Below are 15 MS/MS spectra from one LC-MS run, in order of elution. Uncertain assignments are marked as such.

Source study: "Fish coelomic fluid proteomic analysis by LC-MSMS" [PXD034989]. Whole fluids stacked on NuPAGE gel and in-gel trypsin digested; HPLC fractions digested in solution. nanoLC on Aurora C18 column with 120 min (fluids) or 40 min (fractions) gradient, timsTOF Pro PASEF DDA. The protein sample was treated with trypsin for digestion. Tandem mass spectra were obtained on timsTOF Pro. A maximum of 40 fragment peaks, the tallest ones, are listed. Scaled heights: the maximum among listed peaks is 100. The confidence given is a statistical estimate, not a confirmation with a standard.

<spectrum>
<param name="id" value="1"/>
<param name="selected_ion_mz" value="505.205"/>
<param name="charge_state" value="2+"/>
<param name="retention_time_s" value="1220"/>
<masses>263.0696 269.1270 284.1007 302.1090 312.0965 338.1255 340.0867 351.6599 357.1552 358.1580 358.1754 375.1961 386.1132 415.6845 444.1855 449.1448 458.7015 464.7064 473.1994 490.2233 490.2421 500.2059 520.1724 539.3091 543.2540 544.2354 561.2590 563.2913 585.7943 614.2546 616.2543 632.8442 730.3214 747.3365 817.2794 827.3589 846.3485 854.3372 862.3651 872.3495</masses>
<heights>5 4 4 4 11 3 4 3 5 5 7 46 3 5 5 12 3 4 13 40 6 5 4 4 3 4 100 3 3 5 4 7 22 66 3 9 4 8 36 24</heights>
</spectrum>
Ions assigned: 375.1961 = y3 +AER, 490.2233 = y4 +D, 561.2590 = y5 +A, 747.3365 = y6 +W, 862.3651 = y7 +D, 263.0696 = b2 +M(ox)D, 449.1448 = b3 +W, 358.1754 = y3-NH3, 473.1994 = y4-NH3, 543.2540 = y5-H2O, 544.2354 = y5-NH3, 817.2794 = b7-H2O, 302.1090 = internal DW, 444.1855 = internal WADA
Sequences that fit:
1) M(ox)DWADAER: confident, 99%
Elemental formula: C41H60N12O16S | Share of listed intensity explained: 68% | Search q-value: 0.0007 | Source protein: C-type lectin domain-containing protein (LOC116034125, A0A8D0AFU2) | Precursor neutral mass: 1008.395 Da

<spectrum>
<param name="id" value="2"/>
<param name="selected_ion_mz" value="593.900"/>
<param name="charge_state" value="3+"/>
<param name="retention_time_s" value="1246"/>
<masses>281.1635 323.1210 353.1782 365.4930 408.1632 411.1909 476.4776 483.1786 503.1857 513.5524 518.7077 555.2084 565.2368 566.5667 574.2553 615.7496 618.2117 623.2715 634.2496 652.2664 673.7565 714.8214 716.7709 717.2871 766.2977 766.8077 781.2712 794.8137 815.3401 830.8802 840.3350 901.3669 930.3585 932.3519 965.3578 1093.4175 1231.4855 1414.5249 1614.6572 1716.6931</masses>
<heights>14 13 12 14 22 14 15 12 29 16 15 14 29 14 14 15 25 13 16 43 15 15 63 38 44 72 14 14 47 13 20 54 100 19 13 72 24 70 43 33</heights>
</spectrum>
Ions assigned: 565.2368 = y4, 652.2664 = y5 +S, 815.3401 = y6 +Y, 408.1632 = y6²⁺, 930.3585 = y7 +D, 1093.4175 = y8 +Y, 615.7496 = y9²⁺ +H, 716.7709 = y11²⁺ +SD, 766.2977 = y12²⁺ +V, 965.3578 = b8, 483.1786 = b8²⁺, 634.2496 = y5-H2O, 1414.5249 = y11-H2O, 623.2715 = b6-CH4SO, 901.3669 = b8-CH4SO, 503.1857 = internal SDHY
Sequences that fit:
1) TM(ox)VSDHYDYSEC(cam)TR: confident, 99%
Elemental formula: C72H106N20O29S2 | Share of listed intensity explained: 56% | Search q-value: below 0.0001 | Source protein: Complement component C7 (c7a, A0A8C9X028) | Precursor neutral mass: 1778.678 Da

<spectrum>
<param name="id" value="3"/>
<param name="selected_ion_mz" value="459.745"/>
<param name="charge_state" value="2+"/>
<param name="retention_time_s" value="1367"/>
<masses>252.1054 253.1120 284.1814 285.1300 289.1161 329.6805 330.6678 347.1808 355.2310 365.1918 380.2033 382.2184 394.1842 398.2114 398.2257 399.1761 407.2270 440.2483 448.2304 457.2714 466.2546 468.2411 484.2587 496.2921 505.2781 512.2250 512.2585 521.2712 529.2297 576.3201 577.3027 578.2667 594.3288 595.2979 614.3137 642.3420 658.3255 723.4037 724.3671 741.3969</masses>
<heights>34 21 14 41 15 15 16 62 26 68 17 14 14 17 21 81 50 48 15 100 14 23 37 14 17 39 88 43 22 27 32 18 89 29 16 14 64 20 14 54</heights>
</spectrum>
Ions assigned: 407.2270 = y3 +IM(ox)K, 521.2712 = y4 +N, 658.3255 = y5 +H, 398.2257 = b3 +LFH, 512.2585 = b4 +N, 457.2714 = y4-CH4SO, 594.3288 = y5-CH4SO, 741.3969 = y6-CH4SO, 380.2033 = b3-H2O, 365.1918 = internal HNI, 399.1761 = internal FHN, 512.2250 = internal HNIM(ox)
Sequences that fit:
1) LFHNIM(ox)K: probable, 90%
Elemental formula: C42H67N11O10S | Share of listed intensity explained: 52% | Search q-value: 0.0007 | Precursor neutral mass: 917.475 Da

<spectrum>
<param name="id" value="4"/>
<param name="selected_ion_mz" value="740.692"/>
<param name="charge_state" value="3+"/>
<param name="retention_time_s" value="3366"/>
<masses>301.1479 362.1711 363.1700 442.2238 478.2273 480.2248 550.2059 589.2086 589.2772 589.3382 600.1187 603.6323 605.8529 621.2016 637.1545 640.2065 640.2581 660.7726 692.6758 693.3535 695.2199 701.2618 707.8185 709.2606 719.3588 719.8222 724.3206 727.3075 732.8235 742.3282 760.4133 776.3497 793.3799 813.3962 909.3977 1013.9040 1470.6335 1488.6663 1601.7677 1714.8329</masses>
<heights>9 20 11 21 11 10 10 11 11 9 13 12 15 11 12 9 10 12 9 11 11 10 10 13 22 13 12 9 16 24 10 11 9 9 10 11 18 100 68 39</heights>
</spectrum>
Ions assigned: 693.3535 = y7, 1488.6663 = y14, 1601.7677 = y15 +L, 1714.8329 = y16 +I, 692.6758 = y19³⁺ +TM(ox)I, 813.3962 = y8-NH3, 707.8185 = y13-NH3²⁺, 1470.6335 = y14-H2O, 719.3588 = precursor-CH4SO³⁺
Sequences that fit:
1) GSTM(ox)IILGQEQDTHGGGFDLK: possible, 60%
2) something unlisted: possible, 40%
Precursor neutral mass: 2219.054 Da

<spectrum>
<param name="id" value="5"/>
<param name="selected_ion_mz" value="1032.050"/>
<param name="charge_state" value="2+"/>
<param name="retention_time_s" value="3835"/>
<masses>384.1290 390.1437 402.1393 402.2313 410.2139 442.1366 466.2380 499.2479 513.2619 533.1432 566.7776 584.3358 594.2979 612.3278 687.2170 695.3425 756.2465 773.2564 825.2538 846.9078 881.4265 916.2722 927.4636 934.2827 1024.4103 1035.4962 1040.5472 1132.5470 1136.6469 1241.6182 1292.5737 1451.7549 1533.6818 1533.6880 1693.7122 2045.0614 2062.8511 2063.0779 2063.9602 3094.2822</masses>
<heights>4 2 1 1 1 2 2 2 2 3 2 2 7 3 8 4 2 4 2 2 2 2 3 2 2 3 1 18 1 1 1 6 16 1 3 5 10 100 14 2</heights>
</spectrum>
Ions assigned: 402.2313 = y4, 927.4636 = y8, 1040.5472 = y9 +L, 1241.6182 = y11 +SN, 1451.7549 = y13 +PI, 499.2479 = b5, 612.3278 = b6 +I, 584.3358 = a6, 2063.0779 = precursor
Sequences that fit:
1) VNGVEIPISNLPYQHPTGK: probable, 90%
Elemental formula: C93H147N25O28 | Share of listed intensity explained: 48% | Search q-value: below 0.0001 | Precursor neutral mass: 2062.085 Da

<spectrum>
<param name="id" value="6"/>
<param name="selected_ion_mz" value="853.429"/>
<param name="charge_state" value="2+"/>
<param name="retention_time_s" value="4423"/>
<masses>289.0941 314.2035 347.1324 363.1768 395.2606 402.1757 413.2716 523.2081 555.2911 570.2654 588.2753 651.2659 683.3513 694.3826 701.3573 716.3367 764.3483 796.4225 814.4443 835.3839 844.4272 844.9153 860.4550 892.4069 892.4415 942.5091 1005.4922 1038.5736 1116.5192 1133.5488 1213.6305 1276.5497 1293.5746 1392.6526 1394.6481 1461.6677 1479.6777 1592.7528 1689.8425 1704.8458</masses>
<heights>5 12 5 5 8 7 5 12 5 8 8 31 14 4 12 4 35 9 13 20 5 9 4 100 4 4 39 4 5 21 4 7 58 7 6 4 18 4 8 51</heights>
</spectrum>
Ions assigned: 363.1768 = y3 +MGR, 523.2081 = y4 +C(cam), 651.2659 = y5 +Q, 764.3483 = y6 +L, 835.3839 = y7 +A, 892.4069 = y8 +G, 1005.4922 = y9 +L, 1133.5488 = y10 +Q, 1293.5746 = y11 +C(cam), 1392.6526 = y12 +V, 1479.6777 = y13 +S, 1592.7528 = y14 +L, 314.2035 = b3 +LLS, 413.2716 = b4 +V, 701.3573 = b6 +C(cam)Q, 814.4443 = b7 +L, 942.5091 = b9 +GA, 1116.5192 = y10-NH3, 1276.5497 = y11-NH3, 1461.6677 = y13-H2O, 395.2606 = b4-H2O, 555.2911 = b5-H2O, 683.3513 = b6-H2O, 796.4225 = b7-H2O, 844.4272 = precursor-H2O²⁺, 844.9153 = precursor-NH3²⁺, 289.0941 = internal C(cam)Q, 402.1757 = internal C(cam)QL
Sequences that fit:
1) LLSVC(cam)QLGALQC(cam)MGR: confident, 99%
Elemental formula: C70H124N22O21S3 | Share of listed intensity explained: 81% | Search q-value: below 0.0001 | Source protein: Complement component C7 (c7b, A0A8D0AH51) | Precursor neutral mass: 1704.843 Da

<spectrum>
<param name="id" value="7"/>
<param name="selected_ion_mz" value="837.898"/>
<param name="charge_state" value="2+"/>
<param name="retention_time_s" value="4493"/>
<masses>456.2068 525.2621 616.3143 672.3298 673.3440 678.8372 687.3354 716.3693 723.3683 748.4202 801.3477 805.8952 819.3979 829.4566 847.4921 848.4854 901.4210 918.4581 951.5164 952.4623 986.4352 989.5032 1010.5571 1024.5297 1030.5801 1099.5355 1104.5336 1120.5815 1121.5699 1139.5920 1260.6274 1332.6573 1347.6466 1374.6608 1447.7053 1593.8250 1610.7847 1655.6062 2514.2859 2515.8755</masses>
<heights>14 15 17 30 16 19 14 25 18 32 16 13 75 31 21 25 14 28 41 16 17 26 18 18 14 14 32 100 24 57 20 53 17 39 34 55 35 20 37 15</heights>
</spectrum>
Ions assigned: 748.4202 = y6, 847.4921 = y7 +V, 1010.5571 = y8 +Y, 1139.5920 = y9 +E, 687.3354 = y11²⁺ +SM(ox), 1121.5699 = y9-H2O, 805.8952 = precursor-CH4SO²⁺
Sequences that fit:
1) DSVSM(ox)EYVDLYLPK: probable, 90%
Elemental formula: C75H115N15O26S | Share of listed intensity explained: 16% | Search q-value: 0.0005 | Source protein: Serpin domain-containing protein (A0A8C9YKK6) | Precursor neutral mass: 1673.781 Da

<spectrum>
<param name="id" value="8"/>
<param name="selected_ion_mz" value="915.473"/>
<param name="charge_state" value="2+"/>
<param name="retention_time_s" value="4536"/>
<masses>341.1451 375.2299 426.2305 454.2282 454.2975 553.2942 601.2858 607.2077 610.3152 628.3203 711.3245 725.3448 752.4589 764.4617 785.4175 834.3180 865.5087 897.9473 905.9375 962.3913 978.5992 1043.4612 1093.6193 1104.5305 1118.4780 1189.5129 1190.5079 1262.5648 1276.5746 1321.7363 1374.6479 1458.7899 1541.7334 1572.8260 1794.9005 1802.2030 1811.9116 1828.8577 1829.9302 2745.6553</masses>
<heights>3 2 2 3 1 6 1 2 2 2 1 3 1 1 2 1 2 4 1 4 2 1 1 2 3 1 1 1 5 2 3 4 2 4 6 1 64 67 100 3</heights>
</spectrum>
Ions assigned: 375.2299 = y3 +LSR, 764.4617 = y6 +YLI, 865.5087 = y7 +T, 978.5992 = y8 +I, 1093.6193 = y9 +D, 1321.7363 = y11 +DI, 1458.7899 = y12 +H, 1572.8260 = y13 +N, 607.2077 = b5-NH3, 1829.9302 = precursor
Sequences that fit:
1) QENHDIDITYLILSR: probable, 90%
Elemental formula: C80H128N22O27 | Share of listed intensity explained: 38% | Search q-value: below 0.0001 | Precursor neutral mass: 1828.931 Da
Likely co-fragmented peptide: LQVIIANLDENDQWR/2 at m/z 913.97, with 454.2975 = b4, 752.4589 = b7, 962.3913 = y7, 1189.5129 = y9

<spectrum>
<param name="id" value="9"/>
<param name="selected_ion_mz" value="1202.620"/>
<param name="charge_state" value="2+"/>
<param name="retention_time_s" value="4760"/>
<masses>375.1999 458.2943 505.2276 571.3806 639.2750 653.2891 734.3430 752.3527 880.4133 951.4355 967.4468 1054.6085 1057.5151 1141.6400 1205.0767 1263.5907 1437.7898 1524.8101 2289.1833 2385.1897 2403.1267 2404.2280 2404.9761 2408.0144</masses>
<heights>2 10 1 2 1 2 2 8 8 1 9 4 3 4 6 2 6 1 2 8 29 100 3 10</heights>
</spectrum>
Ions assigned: 458.2943 = y4, 571.3806 = y5 +L, 1054.6085 = y10, 1141.6400 = y11 +S, 1437.7898 = y14 +PAQ, 1524.8101 = y15 +S, 375.1999 = b3 +NFL, 653.2891 = b5 +YD, 752.3527 = b6 +V, 880.4133 = b7 +Q, 967.4468 = b8 +S, 1263.5907 = b11 +PAQ, 734.3430 = b6-H2O, 2404.2280 = precursor
Sequences that fit:
1) NFLYDVQSPAQSPSPTTLPLTK: probable, 90%
Elemental formula: C109H170N26O35 | Share of listed intensity explained: 71% | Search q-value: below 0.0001 | Source protein: Kininogen 1 (kng1, A0A8C9YWN3) | Precursor neutral mass: 2403.225 Da

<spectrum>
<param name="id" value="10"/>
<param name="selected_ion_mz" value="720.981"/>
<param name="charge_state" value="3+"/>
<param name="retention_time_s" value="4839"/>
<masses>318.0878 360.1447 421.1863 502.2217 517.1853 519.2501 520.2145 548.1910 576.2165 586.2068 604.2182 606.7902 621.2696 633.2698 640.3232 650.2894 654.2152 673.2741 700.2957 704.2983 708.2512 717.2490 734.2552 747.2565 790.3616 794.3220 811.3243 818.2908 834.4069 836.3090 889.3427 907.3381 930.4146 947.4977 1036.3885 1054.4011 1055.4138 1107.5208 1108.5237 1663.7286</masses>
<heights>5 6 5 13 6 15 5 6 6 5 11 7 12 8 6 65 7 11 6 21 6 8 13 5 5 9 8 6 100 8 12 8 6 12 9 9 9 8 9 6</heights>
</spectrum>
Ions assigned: 519.2501 = y4, 650.2894 = y5 +M, 834.4069 = y7 +IA, 947.4977 = y8 +L, 1107.5208 = y9 +C(cam), 517.1853 = b6, 604.2182 = b7 +S, 836.3090 = b9 +MT, 907.3381 = b10 +A, 1054.4011 = b11 +F, 502.2217 = y4-NH3, 633.2698 = y5-NH3, 704.2983 = y6-NH3, 586.2068 = b7-H2O, 717.2490 = b8-H2O, 818.2908 = b9-H2O, 889.3427 = b10-H2O, 1036.3885 = b11-H2O, 421.1863 = internal FC(cam)L, 1055.4138 = b11 isotope, 1108.5237 = y9 isotope
Sequences that fit:
1) GADSDASMTAFC(cam)LIAMQESR: probable, 90%
Elemental formula: C87H141N25O33S3 | Share of listed intensity explained: 72% | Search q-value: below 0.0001 | Precursor neutral mass: 2159.921 Da

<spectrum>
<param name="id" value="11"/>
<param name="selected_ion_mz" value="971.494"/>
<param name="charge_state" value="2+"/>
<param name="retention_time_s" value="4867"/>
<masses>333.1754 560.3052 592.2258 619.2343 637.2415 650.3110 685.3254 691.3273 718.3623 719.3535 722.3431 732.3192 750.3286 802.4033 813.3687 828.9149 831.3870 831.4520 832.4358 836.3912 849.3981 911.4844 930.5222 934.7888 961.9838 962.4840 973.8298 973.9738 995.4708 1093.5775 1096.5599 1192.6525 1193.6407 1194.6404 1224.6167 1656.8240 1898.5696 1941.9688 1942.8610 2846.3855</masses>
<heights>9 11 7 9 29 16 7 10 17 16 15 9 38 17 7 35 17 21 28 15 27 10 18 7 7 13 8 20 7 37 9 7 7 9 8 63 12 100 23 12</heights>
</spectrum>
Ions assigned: 718.3623 = y6, 831.4520 = y7 +L, 930.5222 = y8 +V, 1093.5775 = y9 +Y, 1192.6525 = y10 +V, 637.2415 = b6, 750.3286 = b7 +L, 849.3981 = b8 +V, 1224.6167 = b11 +YVL, 619.2343 = b6-H2O, 732.3192 = b7-H2O, 831.3870 = b8-H2O, 962.4840 = precursor-H2O²⁺, 1941.9688 = precursor
Sequences that fit:
1) TGGEYELVYVLNQDTIK: probable, 90%
Elemental formula: C87H136N20O30 | Share of listed intensity explained: 48% | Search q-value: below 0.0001 | Source protein: Complement component C9 (c9, A0A8C9X220) | Precursor neutral mass: 1940.973 Da

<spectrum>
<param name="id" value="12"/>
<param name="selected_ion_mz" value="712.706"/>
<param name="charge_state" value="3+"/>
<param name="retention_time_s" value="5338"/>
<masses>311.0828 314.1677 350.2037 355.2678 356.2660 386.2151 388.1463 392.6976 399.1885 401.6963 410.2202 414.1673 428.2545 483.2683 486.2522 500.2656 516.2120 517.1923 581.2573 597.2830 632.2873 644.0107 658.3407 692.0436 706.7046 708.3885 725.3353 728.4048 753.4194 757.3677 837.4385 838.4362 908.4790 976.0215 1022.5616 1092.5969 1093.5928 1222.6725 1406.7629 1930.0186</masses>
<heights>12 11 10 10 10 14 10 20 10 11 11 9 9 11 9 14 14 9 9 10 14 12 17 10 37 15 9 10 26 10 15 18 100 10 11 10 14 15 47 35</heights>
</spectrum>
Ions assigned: 837.4385 = y6, 908.4790 = y7 +A, 1092.5969 = y9 +AL, 632.2873 = b6, 410.2202 = y6-H2O²⁺, 1930.0186 = y17-H2O, 414.1673 = b4-H2O, 706.7046 = precursor-H2O³⁺
Sequences that fit:
1) STQDTVVALEALAEYELKR: possible, 60%
2) something unlisted: possible, 40%
Precursor neutral mass: 2135.096 Da

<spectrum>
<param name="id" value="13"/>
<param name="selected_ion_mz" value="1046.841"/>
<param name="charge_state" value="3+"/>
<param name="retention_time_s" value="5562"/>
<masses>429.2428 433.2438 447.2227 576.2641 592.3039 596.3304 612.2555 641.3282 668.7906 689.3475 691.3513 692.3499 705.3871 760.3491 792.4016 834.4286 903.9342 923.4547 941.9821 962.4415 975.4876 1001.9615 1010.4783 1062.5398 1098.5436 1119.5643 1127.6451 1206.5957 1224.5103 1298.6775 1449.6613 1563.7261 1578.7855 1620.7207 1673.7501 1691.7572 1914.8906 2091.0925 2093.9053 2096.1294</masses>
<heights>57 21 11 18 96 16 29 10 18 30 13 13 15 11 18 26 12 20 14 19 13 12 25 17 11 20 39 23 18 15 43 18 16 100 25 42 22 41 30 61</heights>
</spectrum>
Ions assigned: 429.2428 = y4, 592.3039 = y5 +Y, 705.3871 = y6 +I, 834.4286 = y7 +E, 1062.5398 = y9 +EV, 1119.5643 = y10 +G, 1206.5957 = y11 +S, 1449.6613 = b12, 1620.7207 = b14 +NG, 1691.7572 = b15 +A, 1673.7501 = b15-H2O, 1914.8906 = b17-H2O
Sequences that fit:
1) FPFPTEC(cam)SQELLNGALQSGEVEIYPQGK: probable, 90%
Elemental formula: C140H212N34O46S | Share of listed intensity explained: 46% | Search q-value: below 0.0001 | Source protein: Fibrinogen C-terminal domain-containing protein (A0A8C9WXM5) | Precursor neutral mass: 3137.501 Da

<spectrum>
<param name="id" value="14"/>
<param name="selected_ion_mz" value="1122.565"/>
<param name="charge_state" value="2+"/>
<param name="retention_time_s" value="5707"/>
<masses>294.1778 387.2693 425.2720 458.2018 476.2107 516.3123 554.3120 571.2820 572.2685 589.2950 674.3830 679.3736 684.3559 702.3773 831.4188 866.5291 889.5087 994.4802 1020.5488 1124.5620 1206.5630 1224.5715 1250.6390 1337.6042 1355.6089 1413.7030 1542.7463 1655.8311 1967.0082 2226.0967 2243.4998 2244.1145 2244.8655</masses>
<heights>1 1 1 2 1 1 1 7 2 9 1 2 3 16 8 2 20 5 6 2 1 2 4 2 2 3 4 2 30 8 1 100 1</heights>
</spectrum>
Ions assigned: 387.2693 = y3 +LVR, 516.3123 = y4 +E, 679.3736 = y5 +Y, 889.5087 = y7 +PI, 1020.5488 = y8 +M, 1250.6390 = y10 +ET, 1413.7030 = y11 +Y, 1542.7463 = y12 +E, 1655.8311 = y13 +I, 1967.0082 = y16 +PTL, 476.2107 = b4, 589.2950 = b5 +L, 702.3773 = b6 +I, 831.4188 = b7 +E, 994.4802 = b8 +Y, 1224.5715 = b10 +ET, 1355.6089 = b11 +M, 458.2018 = b4-H2O, 571.2820 = b5-H2O, 572.2685 = b5-NH3, 1206.5630 = b10-H2O, 1337.6042 = b11-H2O, 674.3830 = a6, 2244.1145 = precursor, 425.2720 = internal PTLI, 554.3120 = internal PTLIE
Sequences that fit:
1) YNPTLIEYETMPIYELVR: confident, 99%
Elemental formula: C104H158N22O31S | Share of listed intensity explained: 93% | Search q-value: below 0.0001 | Source protein: Complement C8 alpha chain (c8a, A0A8D0AGL3) | Precursor neutral mass: 2243.115 Da

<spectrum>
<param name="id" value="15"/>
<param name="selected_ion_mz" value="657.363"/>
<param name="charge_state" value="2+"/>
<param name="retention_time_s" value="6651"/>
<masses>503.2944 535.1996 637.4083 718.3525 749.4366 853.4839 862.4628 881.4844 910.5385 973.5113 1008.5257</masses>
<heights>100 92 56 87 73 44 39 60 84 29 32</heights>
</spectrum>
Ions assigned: 718.3525 = y6, 973.5113 = y9 +GVV, 853.4839 = b8
Sequences that fit:
1) VLQGVVQEASQR: probable, 90%
Elemental formula: C55H96N18O19 | Share of listed intensity explained: 23% | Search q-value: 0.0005 | Precursor neutral mass: 1312.711 Da